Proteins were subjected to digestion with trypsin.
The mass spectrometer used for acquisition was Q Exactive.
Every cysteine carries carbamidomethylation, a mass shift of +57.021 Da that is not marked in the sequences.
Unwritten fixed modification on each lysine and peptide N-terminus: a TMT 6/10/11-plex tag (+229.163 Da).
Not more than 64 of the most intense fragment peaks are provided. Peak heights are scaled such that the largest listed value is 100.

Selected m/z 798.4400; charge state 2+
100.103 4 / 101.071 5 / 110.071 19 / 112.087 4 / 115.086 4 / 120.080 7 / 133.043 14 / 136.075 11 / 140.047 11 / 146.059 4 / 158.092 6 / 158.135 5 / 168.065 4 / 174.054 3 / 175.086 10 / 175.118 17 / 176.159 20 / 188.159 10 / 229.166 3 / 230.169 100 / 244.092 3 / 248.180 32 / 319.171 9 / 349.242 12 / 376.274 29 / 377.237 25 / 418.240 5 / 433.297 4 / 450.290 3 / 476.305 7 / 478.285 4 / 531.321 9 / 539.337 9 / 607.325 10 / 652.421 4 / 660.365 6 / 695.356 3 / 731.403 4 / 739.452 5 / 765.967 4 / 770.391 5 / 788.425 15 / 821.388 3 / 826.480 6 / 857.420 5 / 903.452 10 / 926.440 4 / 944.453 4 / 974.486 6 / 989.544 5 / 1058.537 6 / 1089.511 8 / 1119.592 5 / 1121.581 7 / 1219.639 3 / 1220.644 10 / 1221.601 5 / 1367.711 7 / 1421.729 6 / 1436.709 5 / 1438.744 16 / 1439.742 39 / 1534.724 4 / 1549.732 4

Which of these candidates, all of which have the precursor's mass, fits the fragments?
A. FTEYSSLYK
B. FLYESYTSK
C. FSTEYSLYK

A - FTEYSSLYK.

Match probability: 99%
Fragment assignments: 120.080: Imm-F, 136.075: Imm-Y, 230.169: cleaved tag, 349.242: a1, 376.274: y1, 377.237: b1, 450.290: a2, 478.285: b2, 539.337: y2, 607.325: b3, 652.421: y3, 739.452: y4, 770.391: b4, 826.480: y5, 857.420: b5, 926.440: b6-H2O, 944.453: b6, 989.544: y6, 1219.639: y8